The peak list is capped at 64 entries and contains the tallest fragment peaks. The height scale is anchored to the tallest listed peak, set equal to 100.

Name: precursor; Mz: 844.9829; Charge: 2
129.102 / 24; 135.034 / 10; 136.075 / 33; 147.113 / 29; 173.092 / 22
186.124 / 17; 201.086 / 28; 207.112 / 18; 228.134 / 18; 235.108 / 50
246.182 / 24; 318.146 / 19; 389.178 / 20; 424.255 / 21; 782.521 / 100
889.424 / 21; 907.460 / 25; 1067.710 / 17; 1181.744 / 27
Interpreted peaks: 129.102 is y1-H2O; 136.075 is imm. Y; 147.113 is y1; 173.092 is int(AT); 186.124 is int(GK); 207.112 is a2; 228.134 is int(IN); 235.108 is b2; 246.182 is y2; 318.146 is b3-H2O; 389.178 is b4-H2O; 424.255 is int(PVIN); 782.521 is y7; 889.424 is b9-H2O; 907.460 is b9; 1181.744 is y11
Leading candidate: YATATDGKVPVINIVK
Probability: 90%
Mods: none
Molecular formula: C77H129N19O23
Calculated mass: 1687.9509 Da
Error: +0.2 ppm
Measured neutral mass: 1687.951 Da

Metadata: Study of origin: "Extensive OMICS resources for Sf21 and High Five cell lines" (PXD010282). The study covers Spodoptera frugiperda and Trichoplusia ni. Sample details: strain: High Five; material: cells; extract: tryptic peptides, high pH reversed-phase prefractionated; method: MaxQuant Andromeda peak list, HCD FTMS. The proteins were cleaved with trypsin. Peaks come from MaxQuant's processed lists, in which most multiply charged fragments are given as 1+.